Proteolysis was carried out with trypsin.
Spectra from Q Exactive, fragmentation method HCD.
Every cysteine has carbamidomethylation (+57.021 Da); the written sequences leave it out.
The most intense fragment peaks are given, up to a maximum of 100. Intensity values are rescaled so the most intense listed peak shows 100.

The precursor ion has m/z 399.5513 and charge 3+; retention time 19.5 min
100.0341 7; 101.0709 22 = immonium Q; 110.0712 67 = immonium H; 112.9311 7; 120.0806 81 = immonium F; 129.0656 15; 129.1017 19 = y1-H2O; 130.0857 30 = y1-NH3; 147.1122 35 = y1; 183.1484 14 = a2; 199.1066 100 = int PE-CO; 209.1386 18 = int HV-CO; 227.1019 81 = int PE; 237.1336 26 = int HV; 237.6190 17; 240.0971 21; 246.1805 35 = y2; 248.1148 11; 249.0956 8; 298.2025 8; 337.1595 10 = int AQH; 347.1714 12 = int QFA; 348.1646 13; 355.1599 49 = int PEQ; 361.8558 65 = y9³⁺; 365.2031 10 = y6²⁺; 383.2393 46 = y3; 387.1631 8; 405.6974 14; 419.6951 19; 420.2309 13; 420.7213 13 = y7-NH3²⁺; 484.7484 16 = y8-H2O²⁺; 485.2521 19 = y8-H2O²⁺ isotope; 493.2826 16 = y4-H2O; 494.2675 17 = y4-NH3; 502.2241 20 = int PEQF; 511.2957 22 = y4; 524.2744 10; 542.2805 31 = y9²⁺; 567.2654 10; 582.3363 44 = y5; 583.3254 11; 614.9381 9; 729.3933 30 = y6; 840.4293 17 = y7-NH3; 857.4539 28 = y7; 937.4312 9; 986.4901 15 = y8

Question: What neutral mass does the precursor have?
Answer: It comes to 1195.632 Da, via (m/z − 1.00728) × 3.

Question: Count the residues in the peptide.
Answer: The peptide is 10 residues long.

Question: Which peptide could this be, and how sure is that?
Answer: IPEQFAQHVK, probability 0.99